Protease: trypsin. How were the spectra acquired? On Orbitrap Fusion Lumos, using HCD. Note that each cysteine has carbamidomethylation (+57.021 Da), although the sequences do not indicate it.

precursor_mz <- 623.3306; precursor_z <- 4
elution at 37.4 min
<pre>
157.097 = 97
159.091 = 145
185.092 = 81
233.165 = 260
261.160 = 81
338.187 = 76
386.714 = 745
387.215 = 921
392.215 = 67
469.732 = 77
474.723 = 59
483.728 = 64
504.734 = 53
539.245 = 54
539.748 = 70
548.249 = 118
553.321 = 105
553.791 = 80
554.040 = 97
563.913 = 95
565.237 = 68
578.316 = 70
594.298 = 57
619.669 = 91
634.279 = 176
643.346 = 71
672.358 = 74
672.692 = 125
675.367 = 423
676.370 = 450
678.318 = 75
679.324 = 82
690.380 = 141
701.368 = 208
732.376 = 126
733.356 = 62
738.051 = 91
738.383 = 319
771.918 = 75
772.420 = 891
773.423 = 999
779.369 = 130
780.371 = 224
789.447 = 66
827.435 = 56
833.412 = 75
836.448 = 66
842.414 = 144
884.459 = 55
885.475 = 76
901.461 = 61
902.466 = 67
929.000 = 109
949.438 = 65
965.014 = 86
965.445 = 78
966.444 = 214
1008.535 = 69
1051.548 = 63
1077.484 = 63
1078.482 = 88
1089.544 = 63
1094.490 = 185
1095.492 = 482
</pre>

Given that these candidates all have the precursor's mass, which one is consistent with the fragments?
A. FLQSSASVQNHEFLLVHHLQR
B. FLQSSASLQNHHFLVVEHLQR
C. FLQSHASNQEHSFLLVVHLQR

Best fit: A
Compare the matched b and y ions: 12 for A, 9 for B and 5 for C.

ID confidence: 99%
What each peak is: a2 (233.17), b2 (261.16), y6-NH3^2 (386.71), y4 (553.32), y15^3 (619.67), y16^3 (643.35), y17^3 (672.36), y17^3 13C (672.69), y5 (690.38), y18^3 (701.37), y12^2 (771.92), y6-NH3 (772.42), y6 (789.45), y13-NH3^2 (827.44), y14^2 (885.48), y15^2 (929.00), y18^2 (1051.55)
Likely also present: SPDGAHLTWEPPSVTSGK/3 at m/z 622.64, with b2 (185.09), y4 (392.22), b6 (565.24), y6 (578.32), y7 (675.37), b7 (678.32), b8 (779.37), y9 (901.46), b9 (965.45), b10 (1094.49)